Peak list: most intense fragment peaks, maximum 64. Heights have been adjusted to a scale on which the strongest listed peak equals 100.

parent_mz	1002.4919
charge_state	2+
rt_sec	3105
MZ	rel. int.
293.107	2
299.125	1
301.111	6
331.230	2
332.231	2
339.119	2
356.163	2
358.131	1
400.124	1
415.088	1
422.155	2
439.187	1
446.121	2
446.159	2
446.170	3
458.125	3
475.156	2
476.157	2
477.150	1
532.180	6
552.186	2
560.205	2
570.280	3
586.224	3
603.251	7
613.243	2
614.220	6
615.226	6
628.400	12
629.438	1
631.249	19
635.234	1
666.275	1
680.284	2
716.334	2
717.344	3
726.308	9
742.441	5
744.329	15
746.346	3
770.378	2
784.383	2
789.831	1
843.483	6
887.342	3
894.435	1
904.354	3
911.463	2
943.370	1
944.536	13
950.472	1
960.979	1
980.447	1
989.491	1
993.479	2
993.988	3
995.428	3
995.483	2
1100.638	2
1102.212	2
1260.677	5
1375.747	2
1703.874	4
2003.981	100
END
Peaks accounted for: -
Possible peptides: unidentified
Neutral mass: 2002.969 Da

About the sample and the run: Enzymatic digestion was performed using trypsin.